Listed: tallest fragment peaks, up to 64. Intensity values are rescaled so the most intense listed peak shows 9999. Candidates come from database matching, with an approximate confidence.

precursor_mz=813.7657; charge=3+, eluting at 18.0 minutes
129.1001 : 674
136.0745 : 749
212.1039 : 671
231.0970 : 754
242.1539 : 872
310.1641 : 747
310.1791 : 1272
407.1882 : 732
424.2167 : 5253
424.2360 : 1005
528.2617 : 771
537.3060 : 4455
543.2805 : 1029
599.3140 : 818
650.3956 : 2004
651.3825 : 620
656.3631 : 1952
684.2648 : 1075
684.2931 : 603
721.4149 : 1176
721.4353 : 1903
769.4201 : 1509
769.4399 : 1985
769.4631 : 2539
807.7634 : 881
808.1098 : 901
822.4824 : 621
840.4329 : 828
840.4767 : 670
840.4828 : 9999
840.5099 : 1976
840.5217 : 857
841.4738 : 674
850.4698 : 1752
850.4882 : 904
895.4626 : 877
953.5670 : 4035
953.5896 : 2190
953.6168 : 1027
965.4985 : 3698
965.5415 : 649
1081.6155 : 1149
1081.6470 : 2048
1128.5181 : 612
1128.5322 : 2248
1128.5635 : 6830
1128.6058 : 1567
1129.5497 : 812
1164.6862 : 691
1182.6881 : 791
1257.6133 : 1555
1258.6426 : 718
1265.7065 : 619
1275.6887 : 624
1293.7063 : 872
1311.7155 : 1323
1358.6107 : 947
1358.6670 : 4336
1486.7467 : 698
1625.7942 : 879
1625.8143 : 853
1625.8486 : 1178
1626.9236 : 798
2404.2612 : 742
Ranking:
1. KIEGDLLALQTEYDEAIINYK, probability 99%
Modified residues: none | Formula: C110H175N25O37 | Theoretical neutral mass: 2438.2581 Da | Backbone bonds with an ion: 15 of 20 | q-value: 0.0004 | Protein match: Myosin head (A0A0K0E2W2) | Protein positions: 1743-1763 | Precursor neutral mass: 2438.275 Da
Identified fragments:
840.4828 b8
1128.5635 y9
424.2167 y3
537.3060 y4
1358.6670 y11
953.5670 b9
965.4985 y8
650.3956 y5
769.4399 b7
656.3631 b6
850.4698 y7
1257.6133 y10
1311.7155 b12
310.1791 y2
721.4149 y6
1081.6155 b10
543.2805 b5
807.7634 parent-H2O 3+
895.4626 b16 2+
1293.7063 b12-H2O
1182.6881 b11
231.0970 int(TE)
136.0745 Imm-Y
407.1882 y3-NH3
822.4824 b8-H2O

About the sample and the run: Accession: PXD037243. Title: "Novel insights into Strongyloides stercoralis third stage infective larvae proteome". The sample comes from Strongyloides stercoralis. The study characterises the proteome of Strongyloides stercoralis infective third-stage larvae (iL3) cultured from the stool of an infected person. Identified proteins were annotated by GO and InterPro terms and screened for low homology and predicted B-cell epitopes to propose serodiagnostic candidates. There is no comparison between conditions. Sample conditions: material: infective third-stage larvae (iL3); time: 3 days agar plate culture; extract: RapiGest SF in TEAB lysate, tryptic digest. The digestion used trypsin. Instrument | TripleTOF 5600.